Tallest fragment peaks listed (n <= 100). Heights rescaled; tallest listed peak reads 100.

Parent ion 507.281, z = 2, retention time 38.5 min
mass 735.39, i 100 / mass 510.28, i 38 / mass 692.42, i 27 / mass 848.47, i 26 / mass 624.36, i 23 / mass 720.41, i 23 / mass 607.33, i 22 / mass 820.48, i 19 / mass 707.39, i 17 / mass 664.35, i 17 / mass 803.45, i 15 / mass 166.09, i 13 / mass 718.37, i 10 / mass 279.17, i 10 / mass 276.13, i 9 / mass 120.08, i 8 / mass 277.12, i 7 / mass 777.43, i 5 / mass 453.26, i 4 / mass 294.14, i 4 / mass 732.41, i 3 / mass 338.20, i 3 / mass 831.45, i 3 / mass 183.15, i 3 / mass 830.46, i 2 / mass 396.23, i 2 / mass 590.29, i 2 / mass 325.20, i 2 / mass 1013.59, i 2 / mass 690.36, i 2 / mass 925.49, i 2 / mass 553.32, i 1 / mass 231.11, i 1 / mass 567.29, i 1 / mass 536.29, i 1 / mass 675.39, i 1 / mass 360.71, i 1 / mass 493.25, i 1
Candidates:
1. RPAANPIQF (prob. 90%)
Modified residues: none; Molecular formula: C46H72N14O12; Residues the ladder does not order: R1-A3
Ion assignments: 510.28 = b5, 692.42 = a7, 848.47 = b8, 720.41 = b7, 607.33 = b6, 820.48 = a8, 166.09 = y1, 276.13 = y2-H2O, 277.12 = y2-NH3, 294.14 = y2, 831.45 = b8-NH3, 830.46 = b8-H2O, 396.23 = b4, 325.20 = b3, 360.71 = b7++, 493.25 = b5-NH3

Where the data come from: The biological material was derived from Homo sapiens. The samples were not digested with a protease. Recorded on Q Exactive.